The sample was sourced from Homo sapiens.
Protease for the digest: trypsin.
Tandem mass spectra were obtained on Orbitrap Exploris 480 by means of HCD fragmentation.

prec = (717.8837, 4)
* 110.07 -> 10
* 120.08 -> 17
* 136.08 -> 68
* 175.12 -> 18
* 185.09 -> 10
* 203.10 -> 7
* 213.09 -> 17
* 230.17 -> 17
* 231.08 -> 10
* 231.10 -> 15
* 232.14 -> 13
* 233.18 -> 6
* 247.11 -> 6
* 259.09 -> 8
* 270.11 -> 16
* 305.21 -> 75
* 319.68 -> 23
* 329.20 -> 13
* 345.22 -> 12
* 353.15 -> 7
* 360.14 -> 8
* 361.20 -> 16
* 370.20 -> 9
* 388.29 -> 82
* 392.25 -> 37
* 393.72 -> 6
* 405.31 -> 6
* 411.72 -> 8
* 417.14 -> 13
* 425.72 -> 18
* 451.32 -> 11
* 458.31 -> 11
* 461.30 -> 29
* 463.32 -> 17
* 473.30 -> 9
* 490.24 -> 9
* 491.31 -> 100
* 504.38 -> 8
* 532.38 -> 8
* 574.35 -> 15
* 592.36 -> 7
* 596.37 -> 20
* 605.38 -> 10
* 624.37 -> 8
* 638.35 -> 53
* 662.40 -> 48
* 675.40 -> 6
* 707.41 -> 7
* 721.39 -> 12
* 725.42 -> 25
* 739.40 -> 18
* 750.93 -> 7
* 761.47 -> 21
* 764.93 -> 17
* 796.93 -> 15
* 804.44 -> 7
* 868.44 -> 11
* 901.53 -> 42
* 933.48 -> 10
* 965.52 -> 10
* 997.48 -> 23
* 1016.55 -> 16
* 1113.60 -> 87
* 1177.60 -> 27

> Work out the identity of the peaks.
175.12 [y1], 232.14 [y2], 345.22 [y3], 458.31 [y4], 605.38 [y5], 662.40 [y6], 761.47 [y7], 965.52 [y9], 1177.60 [y11], 392.25 [b1], 491.31 [b2], 638.35 [b3], 739.40 [b4], 868.44 [b5], 997.48 [b6], 796.93 [b8^2], 901.53 [y9-CH4SO], 1016.55 [y10-CH4SO], 1113.60 [y11-CH4SO], 473.30 [b2-H2O], 574.35 [b3-CH4SO], 675.40 [b4-CH4SO], 721.39 [b4-H2O], 804.44 [b5-CH4SO], 933.48 [b6-CH4SO], 463.32 [a2], 185.09 [PD-CO internal], 203.10 [TE-CO internal], 213.09 [PD internal], 231.10 [TE internal], 259.09 [EE internal], 270.11 [PDG internal], 360.14 [TEE internal], 417.14 [PDGM(+15.99) internal], 504.38 [K(+304.21)V-CO internal], 532.38 [K(+304.21)V internal], 596.37 [YK(+304.21) internal], 707.41 [EYK(+304.21)-H2O internal], 725.42 [EYK(+304.21) internal], 120.08 [Imm-F], 136.08 [Imm-Y], 305.21 [whole tag]

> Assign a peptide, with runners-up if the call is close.
(+304.21)-SVM(+15.99)TEEYK(+304.21)VPDGM(+15.99)VGFIIGR (prob. 99%)

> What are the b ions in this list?
b1, b2, b3, b4, b5, b6 and b8.